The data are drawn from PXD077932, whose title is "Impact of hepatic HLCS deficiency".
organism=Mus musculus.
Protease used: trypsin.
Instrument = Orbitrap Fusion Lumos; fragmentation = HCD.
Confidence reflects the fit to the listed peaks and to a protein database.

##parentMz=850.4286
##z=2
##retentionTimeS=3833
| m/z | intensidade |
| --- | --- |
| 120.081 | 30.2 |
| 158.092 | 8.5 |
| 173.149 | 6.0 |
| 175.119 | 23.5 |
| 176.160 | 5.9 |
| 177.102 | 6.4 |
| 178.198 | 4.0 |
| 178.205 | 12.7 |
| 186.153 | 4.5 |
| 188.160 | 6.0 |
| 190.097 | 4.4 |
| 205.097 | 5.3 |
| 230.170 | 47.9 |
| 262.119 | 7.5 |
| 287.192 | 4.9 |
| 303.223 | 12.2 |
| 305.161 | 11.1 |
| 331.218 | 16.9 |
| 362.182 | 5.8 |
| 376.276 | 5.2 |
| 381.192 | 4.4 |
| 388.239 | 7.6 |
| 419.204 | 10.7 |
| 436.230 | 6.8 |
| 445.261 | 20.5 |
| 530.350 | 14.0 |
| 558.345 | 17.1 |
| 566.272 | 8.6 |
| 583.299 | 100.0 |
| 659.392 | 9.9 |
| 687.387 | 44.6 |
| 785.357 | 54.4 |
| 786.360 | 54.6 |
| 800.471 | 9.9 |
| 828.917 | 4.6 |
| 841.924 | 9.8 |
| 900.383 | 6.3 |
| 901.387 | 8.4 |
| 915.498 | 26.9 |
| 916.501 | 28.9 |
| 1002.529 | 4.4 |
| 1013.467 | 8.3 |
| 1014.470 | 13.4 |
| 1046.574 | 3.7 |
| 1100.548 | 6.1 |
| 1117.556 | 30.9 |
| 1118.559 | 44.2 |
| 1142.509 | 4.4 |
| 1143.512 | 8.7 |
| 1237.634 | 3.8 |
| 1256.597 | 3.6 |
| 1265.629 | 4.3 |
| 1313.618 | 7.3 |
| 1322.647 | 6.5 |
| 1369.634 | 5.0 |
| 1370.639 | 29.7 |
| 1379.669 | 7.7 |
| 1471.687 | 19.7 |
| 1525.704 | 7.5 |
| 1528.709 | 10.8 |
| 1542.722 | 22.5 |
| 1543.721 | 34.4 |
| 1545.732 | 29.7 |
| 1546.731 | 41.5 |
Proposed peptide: (tmt)-TGGLEIDSDFGGFR
Certainty: very strong
Next best: -
Molecular formula: C72[13C]4H115N18[15N]O25
Monoisotopic mass: 1698.8416 Da
Precursor mass error: +0.6 ppm
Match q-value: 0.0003
Measured neutral mass: 1698.843 Da
Assigned peaks: 120.081 -> immonium F, 158.092 -> y1-NH3, 175.119 -> y1, 177.102 -> internal-FG-CO, 205.097 -> internal-FG, 230.170 -> intact tag, 262.119 -> internal-FGG, 303.223 -> a1, 305.161 -> y2-NH3, 331.218 -> b1, 362.182 -> y3-NH3, 388.239 -> b2, 419.204 -> y4-NH3, 436.230 -> y4, 445.261 -> b3, 530.350 -> a4, 558.345 -> b4, 566.272 -> y5-NH3, 583.299 -> y5, 659.392 -> a5, 687.387 -> b5, 785.357 -> y7, 786.360 -> y7 13C, 800.471 -> b6, 900.383 -> y8, 915.498 -> b7, 916.501 -> b7 13C, 1002.529 -> b8, 1013.467 -> y9, 1117.556 -> b9, 1142.509 -> y10, 1369.634 -> y13